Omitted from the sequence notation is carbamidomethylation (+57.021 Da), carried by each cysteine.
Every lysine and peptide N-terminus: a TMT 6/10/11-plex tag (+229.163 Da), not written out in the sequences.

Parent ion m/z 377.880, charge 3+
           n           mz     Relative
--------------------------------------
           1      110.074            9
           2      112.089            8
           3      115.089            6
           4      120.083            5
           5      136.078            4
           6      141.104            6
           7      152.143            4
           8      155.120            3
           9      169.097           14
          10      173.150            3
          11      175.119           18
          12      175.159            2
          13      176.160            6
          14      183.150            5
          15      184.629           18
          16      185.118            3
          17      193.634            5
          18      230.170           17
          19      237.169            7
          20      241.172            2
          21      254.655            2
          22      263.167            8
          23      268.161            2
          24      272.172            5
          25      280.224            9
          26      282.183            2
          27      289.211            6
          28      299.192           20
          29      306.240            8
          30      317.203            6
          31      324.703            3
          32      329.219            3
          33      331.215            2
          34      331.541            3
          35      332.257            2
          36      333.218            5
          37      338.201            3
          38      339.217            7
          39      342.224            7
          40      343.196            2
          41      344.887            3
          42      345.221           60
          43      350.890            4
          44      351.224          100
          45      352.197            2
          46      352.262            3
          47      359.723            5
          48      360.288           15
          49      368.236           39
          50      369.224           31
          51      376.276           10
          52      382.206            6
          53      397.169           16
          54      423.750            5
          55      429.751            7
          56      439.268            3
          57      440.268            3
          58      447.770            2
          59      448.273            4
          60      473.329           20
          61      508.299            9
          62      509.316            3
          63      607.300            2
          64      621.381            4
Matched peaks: y(1) +R at 175.119; y(2) +P at 272.172; y(3) +P at 369.224; y(3)²⁺ at 185.118; y(4)²⁺ +R at 263.167; y(6)²⁺ +PL at 368.236; b(1) +S(ph) at 397.169; b(3) +PL at 607.300; b(4)²⁺ +R at 382.206; y(3)-NH3 at 352.197; y(4)-NH3 at 508.299; y(4)-NH3²⁺ at 254.655; y(5)-NH3 at 621.381; y(6)-NH3²⁺ at 359.723; b(4)-H3PO4²⁺ at 333.218; prec-H3PO4³⁺ at 345.221; cleaved tag at 230.170
Top hit: S(ph)PLRPPR (confident)
Modifications: phosphorylation on S1
Formula: C44[13C]4H84N14[15N]O14P
Backbone bonds with an ion: 5 of 6
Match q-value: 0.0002
Protein match: Cyclin-dependent kinase 11B (Cdk11b, P24788)
Protein's organism: Mus musculus
Measured neutral mass: 1130.618 Da

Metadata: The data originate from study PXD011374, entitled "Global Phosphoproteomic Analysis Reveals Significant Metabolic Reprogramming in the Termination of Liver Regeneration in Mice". The sample is from Mus musculus. Sample conditions: material: liver; extract: phosphopeptides (IMAC enrichment). Proteolysis: trypsin. Setup: Q Exactive Plus, HCD.